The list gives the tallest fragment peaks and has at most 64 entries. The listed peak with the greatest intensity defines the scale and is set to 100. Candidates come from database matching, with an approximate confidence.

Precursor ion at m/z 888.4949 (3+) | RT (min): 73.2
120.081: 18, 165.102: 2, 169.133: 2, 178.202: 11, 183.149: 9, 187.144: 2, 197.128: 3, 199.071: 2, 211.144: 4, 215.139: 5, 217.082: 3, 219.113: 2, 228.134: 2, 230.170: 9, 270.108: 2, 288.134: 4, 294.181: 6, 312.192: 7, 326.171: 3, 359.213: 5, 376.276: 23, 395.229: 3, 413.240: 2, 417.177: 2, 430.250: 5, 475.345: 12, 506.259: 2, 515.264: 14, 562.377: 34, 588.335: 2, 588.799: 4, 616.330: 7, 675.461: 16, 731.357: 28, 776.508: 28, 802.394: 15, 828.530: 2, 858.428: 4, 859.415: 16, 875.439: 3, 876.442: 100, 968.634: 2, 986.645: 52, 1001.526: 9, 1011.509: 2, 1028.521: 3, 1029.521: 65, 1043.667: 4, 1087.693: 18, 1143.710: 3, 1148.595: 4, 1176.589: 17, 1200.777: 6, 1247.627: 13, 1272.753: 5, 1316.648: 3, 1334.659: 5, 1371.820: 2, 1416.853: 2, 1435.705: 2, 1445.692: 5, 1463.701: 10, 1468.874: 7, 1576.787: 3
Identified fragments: [(120.081, "Imm-F"), (183.149, "int. PI-CO"), (187.144, "int. IT-CO"), (197.128, "int. IT-H2O"), (199.071, "int. SE-H2O"), (211.144, "int. PI"), (215.139, "int. IT"), (217.082, "int. SE"), (219.113, "int. FA"), (228.134, "int. GK(ac)"), (230.170, "tag ion"), (294.181, "int. ITP-H2O"), (312.192, "int. ITP"), (359.213, "b1"), (376.276, "y1"), (413.240, "int. TPIT"), (430.250, "b2"), (475.345, "y2"), (506.259, "b7-H2O²⁺"), (515.264, "b7²⁺"), (562.377, "y3"), (588.335, "a3"), (588.799, "b8²⁺"), (616.330, "b3"), (675.461, "y4"), (731.357, "b4"), (776.508, "y5"), (802.394, "b5"), (859.415, "b6"), (968.634, "y7-H2O"), (986.645, "y7"), (1001.526, "a7"), (1011.509, "b7-H2O"), (1029.521, "b7"), (1087.693, "y8"), (1148.595, "a8"), (1176.589, "b8"), (1200.777, "y9"), (1247.627, "b9"), (1316.648, "b10-H2O"), (1334.659, "b10"), (1416.853, "y11"), (1435.705, "a11"), (1445.692, "b11-H2O"), (1463.701, "b11"), (1576.787, "b12")]
Candidate sequences:
  (tmt)-EAWDAGK(ac)FASEITPITISVK(tmt) (confidence 90%)
Mods: a TMT 6/10/11-plex tag on the N-terminus, acetylation on K7 and a TMT 6/10/11-plex tag on K20 | Calculated monoisotopic mass: 2662.4624 Da | Share of listed intensity explained: 76% | Bond coverage: 18 of 19 | Measured neutral mass: 2662.463 Da

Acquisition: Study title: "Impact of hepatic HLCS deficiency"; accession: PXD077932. The sample under study is from Mus musculus. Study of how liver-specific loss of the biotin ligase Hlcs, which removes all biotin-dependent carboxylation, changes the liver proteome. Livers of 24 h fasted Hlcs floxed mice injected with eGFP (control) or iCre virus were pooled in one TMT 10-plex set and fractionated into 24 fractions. The enzyme used for digestion was trypsin. Spectra were acquired by HCD fragmentation; the instrument was Orbitrap Fusion Lumos.